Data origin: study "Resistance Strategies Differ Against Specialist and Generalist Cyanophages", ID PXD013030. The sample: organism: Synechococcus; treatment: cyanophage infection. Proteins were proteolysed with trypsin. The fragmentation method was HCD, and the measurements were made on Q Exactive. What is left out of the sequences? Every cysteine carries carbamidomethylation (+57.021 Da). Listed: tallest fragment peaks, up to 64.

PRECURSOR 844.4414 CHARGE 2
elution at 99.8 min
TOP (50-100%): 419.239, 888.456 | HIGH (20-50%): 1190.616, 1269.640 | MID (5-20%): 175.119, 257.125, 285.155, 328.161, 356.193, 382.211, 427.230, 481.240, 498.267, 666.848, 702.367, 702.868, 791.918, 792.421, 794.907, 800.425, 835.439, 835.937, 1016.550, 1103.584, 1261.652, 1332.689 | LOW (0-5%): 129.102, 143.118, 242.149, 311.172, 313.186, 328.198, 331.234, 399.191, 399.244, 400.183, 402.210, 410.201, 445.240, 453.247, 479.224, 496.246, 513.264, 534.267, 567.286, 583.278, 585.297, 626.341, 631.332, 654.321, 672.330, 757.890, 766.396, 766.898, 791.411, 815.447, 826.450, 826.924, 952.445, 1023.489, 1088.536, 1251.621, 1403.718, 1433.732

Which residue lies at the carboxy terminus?
Arginine, R.

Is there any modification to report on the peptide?
None.

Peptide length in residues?
Length: 17 residues.

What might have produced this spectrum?
#1 VGQAAASSKPGSIDPFR (99%)

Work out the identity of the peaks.
a_2 = 129.102; y_1 = 175.119; internal-GQA = 257.125; b_3 = 285.155; internal-SKP = 313.186; internal-GQAA = 328.161; a_4 = 328.198; b_4 = 356.193; y_3-NH3 = 402.210; b_5-NH3 = 410.201; y_3 = 419.239; b_5 = 427.230; b_6-NH3 = 481.240; b_6 = 498.267; y_4 = 534.267; b_7-H2O = 567.286; b_7 = 585.297; y_12++ = 631.332; b_8-H2O = 654.321; y_13++ = 666.848; b_8 = 672.330; y_14++ = 702.367; y_14++ M+1 = 702.868; y_15-NH3++ = 757.890; y_15++ = 766.396; y_15++ M+1 = 766.898; y_7 = 791.411; y_16++ = 794.907; b_9 = 800.425; p-H2O++ = 835.439; p-H2O++ M+1 = 835.937; y_8 = 888.456; y_9 = 1016.550; y_10 = 1103.584; y_11 = 1190.616; b_14-H2O = 1251.621; y_12 = 1261.652; b_14 = 1269.640; y_13 = 1332.689; y_14 = 1403.718